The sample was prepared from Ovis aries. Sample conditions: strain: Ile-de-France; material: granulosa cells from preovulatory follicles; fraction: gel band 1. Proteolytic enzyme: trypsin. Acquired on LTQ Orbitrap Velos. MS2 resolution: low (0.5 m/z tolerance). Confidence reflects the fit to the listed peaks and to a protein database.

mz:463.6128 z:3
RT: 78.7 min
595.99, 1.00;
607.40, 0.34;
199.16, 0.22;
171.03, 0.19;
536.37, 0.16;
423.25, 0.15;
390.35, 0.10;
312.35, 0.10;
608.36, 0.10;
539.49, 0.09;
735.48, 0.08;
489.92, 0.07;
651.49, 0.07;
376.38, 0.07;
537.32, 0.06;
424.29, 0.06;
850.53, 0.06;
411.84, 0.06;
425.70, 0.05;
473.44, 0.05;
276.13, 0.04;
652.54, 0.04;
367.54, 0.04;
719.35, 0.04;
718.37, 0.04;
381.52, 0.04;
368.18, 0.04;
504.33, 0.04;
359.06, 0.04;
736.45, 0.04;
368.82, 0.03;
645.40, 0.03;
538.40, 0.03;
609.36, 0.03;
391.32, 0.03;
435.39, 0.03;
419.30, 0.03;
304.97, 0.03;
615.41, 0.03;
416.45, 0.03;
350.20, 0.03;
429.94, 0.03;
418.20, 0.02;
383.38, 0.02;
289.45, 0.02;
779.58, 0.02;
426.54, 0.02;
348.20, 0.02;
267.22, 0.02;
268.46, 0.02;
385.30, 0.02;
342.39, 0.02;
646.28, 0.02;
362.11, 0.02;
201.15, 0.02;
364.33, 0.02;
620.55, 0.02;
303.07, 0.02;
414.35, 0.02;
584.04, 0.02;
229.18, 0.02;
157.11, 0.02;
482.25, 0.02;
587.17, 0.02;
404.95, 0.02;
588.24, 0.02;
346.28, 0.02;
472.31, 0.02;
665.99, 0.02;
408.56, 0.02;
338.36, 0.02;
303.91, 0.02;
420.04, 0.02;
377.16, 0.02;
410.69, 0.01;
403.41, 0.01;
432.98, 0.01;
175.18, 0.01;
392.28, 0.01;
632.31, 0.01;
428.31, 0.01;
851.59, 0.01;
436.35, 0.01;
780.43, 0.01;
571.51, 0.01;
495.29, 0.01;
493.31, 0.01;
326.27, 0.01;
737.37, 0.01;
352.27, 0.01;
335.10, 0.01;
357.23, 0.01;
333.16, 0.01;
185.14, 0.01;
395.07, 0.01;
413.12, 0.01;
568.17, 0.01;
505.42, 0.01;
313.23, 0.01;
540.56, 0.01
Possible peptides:
1. VVLVLELQGLQR with a sodium ion in place of a proton (+21.982 Da) (unlocalised) (confidence 90%)
Labelled peaks: 416.45 y3, 473.44 y4, 489.92 y8²⁺, 539.49 y9²⁺, 595.99 y10²⁺, 199.16 b2, 312.35 b3, 607.40 b11²⁺